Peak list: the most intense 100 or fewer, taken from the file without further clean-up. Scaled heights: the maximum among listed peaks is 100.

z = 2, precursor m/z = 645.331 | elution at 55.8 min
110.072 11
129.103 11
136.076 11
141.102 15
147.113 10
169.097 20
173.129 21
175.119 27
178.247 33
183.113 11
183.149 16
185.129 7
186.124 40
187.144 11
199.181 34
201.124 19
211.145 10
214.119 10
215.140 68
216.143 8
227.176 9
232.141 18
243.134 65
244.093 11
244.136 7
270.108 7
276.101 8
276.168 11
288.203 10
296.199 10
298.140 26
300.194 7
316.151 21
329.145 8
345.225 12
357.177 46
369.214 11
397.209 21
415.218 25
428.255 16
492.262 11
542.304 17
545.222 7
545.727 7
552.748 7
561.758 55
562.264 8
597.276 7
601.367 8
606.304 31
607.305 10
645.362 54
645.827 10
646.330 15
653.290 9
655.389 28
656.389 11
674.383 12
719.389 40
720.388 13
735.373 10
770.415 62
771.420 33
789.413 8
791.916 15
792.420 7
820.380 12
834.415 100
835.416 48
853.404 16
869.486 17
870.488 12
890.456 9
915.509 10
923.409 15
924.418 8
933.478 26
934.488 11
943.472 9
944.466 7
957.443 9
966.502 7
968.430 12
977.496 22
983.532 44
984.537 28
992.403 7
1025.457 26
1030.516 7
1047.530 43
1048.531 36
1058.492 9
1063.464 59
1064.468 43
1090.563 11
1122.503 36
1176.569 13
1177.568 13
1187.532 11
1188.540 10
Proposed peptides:
* LENVDLNM(+15.99)LGR: high
Calculated monoisotopic mass: 1288.6445 Da
Matched intensity: 46%
Bond coverage: 10 of 10
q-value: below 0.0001
Neutral mass: 1288.647 Da
Fragment matches:
175.119 y1
215.140 a2
216.143 a2 M+1
232.141 y2
243.134 b2
244.136 b2 M+1
329.145 int NVD
345.225 y3
357.177 b3
492.262 y4
542.304 y5-CH4SO
606.304 y5
607.305 y5 M+1
655.389 y6-CH4SO
656.389 y6-CH4SO M+1
719.389 y6
720.388 y6 M+1
770.415 y7-CH4SO
771.420 y7-CH4SO M+1
834.415 y7
835.416 y7 M+1
869.486 y8-CH4SO
870.488 y8-CH4SO M+1
933.478 y8
934.488 y8 M+1
983.532 y9-CH4SO
984.537 y9-CH4SO M+1
1047.530 y9
1048.531 y9 M+1
1176.569 y10
1177.568 y10 M+1

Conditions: This sample is of Moorella thermoacetica ATCC 39073 origin. The proteins had been digested by trypsin. The mass spectrometer used was Orbitrap Fusion Lumos, with HCD as the fragmentation method.